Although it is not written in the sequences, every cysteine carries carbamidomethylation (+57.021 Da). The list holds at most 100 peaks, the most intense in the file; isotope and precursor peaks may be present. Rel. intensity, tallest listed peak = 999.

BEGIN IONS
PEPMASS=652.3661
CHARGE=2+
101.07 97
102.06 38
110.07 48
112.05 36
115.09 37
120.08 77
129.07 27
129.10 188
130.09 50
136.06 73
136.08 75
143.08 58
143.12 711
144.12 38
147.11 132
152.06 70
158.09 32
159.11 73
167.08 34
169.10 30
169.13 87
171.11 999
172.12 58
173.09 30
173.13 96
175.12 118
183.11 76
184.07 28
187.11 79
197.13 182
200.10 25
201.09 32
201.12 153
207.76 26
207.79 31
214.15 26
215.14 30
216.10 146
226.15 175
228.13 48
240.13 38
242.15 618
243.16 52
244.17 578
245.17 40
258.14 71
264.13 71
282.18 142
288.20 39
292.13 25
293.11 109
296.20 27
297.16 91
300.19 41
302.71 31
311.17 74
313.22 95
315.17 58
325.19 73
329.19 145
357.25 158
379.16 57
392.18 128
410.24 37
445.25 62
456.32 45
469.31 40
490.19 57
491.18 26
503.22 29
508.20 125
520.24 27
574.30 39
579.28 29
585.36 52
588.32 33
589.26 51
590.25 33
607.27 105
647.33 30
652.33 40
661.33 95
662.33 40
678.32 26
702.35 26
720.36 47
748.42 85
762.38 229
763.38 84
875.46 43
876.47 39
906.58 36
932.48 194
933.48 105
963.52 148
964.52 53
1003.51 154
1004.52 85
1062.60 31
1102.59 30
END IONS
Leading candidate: VAAVSQYEVLPK
Chance of being right: 0.99
Modifications: none; Mass error: -0.5 ppm; Cleavages seen: 10 of 11; Protein: Small ribosomal subunit protein uS7 (rps-5, Q7RVI1); Protein's organism: Neurospora crassa; Order taken from the database: V1-A2
Peak assignments:
b2	171.11
a2	143.12
b3	242.15
y2	244.17
y1-H2O	129.10
y2-H2O	226.15
y3	357.25
y8	963.52
SQ internal	216.10
y1	147.11
YEV internal	392.18
SQYE internal	508.20
YE internal	293.11
imm(Q)	101.07
VSQ-H2O internal	297.16
y6	748.42
VS internal	187.11
imm(Y)	136.08
VS-CO internal	159.11
AVS internal	258.14
QY-CO internal	264.13
AA internal	143.08
b2 M+1	172.12
VSQ internal	315.17
SQY internal	379.16
y8 M+1	964.52
b3 M+1	243.16
y5	585.36
y1-NH3	130.09
y4	456.32
y2 M+1	245.17
y7	876.47
a2 M+1	144.12
imm(E)	102.06
AVS-H2O internal	240.13
AA-CO internal	115.09
b5-H2O	410.24
VS-H2O internal	169.10
QYEV internal	520.24
b7-NH3	702.35
a3	214.15
QY internal	292.13

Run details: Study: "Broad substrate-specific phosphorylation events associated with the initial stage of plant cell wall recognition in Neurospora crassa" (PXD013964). The analysed material came from Neurospora crassa. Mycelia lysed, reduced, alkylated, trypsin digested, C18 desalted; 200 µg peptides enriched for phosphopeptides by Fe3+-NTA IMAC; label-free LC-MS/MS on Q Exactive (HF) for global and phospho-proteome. Sample details: strain: FGSC 2489; genotype: wild type; medium: Vogel's salts, pre-grown on 2% sucrose; treatment: glucomannodextrins; dose: 2 mM; time: 2 minute; extract: IMAC phosphopeptide enrichment. Peptides were produced with trypsin as the protease.